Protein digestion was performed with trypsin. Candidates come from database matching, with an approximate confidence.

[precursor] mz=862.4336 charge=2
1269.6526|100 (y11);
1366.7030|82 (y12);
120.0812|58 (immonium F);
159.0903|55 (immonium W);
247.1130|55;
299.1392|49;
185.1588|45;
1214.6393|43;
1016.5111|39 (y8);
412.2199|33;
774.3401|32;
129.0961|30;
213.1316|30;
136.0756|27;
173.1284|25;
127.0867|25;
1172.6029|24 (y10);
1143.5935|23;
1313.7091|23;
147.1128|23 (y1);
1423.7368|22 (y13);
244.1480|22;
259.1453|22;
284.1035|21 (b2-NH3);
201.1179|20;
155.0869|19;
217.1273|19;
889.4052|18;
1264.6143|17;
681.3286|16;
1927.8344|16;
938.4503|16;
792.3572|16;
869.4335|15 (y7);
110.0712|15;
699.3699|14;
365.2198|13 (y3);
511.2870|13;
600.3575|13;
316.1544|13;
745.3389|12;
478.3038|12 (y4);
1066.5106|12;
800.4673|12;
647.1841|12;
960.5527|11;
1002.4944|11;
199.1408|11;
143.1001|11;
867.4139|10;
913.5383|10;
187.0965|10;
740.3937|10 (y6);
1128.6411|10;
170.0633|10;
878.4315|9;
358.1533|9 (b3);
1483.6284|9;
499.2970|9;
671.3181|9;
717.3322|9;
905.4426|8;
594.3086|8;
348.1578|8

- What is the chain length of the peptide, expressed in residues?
  The peptide is 15 residues long.

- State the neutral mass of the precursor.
  (m/z − 1.00728) × 2 = 1722.853 Da.

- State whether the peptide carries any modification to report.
  No modifications to list.

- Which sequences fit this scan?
  WNGPPGVFEFDIFAK
Est. probability: 90%
Also possible: none found

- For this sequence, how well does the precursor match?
  Error in ppm: +7.0 (calculated m/z 862.4276).

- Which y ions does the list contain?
  y1, y3, y4, y6, y7, y8, y10, y11, y12 and y13.